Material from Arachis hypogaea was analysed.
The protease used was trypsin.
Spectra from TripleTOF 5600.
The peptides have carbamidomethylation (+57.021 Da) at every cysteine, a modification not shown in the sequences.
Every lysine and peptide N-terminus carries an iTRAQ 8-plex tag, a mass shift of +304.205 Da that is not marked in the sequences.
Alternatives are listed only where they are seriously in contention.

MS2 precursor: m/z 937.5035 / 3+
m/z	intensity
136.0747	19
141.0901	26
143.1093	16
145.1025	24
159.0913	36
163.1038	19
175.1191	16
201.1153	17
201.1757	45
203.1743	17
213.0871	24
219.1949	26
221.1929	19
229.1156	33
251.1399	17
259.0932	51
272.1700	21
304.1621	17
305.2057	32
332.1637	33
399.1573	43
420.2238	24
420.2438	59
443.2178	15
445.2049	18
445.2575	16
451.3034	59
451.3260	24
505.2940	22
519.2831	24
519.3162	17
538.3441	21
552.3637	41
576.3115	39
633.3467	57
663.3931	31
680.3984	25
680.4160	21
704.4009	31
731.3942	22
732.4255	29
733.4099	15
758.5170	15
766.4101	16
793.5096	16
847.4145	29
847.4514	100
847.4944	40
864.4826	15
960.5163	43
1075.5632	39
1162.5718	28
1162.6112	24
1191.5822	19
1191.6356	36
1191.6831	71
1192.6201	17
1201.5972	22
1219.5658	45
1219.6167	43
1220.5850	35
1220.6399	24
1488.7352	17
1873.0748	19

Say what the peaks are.
immonium W at 159.0913, b1+ at 420.2438, VDLD internal at 443.2178, y1+ at 451.3260, b2+ at 519.3162, y2+ at 552.3637, b4+ at 633.3467, y3-NH3+ at 663.3931, y3+ at 680.4160, y10-NH3++ at 731.3942, b5+ at 732.4255, y4+ at 793.5096, b6+ at 847.4514, b7+ at 960.5163, b8+ at 1075.5632, b9+ at 1162.5718, y7+ at 1191.6831, b10-H2O+ at 1201.5972, b10+ at 1219.6167, b13-H2O+ at 1488.7352

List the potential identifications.
  DVGGVDLDSGISSLPDWIQTK (very strong, 99%)

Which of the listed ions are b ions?
b1, b2, b4, b5, b6, b7, b8, b9 and b10.

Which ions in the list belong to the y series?
y1, y2, y3, y4 and y7.

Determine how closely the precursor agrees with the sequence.
A theoretical m/z of 937.5059 puts the error at -2.6 ppm.